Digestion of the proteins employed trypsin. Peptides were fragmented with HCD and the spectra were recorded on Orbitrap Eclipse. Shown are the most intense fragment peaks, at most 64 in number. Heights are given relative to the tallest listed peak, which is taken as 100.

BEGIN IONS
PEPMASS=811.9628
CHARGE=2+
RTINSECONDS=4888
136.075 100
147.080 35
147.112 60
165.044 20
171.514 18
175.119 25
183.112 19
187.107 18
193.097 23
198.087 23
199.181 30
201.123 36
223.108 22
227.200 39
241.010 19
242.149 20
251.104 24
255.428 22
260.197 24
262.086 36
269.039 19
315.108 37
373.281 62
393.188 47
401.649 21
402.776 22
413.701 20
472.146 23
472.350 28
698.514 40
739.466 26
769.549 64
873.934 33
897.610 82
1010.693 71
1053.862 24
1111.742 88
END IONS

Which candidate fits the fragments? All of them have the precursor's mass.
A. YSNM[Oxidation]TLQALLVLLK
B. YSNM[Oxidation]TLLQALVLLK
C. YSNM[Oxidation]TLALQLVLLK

A

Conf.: almost certain, 99%
What each peak is: 136.075 is Imm-Y, 147.112 is y1, 223.108 is a2, 242.149 is int(LQ), 251.104 is b2, 260.197 is y2, 262.086 is int(NM[Oxidation]), 373.281 is y3, 472.350 is y4, 698.514 is y6, 769.549 is y7, 897.610 is y8, 1010.693 is y9, 1111.742 is y10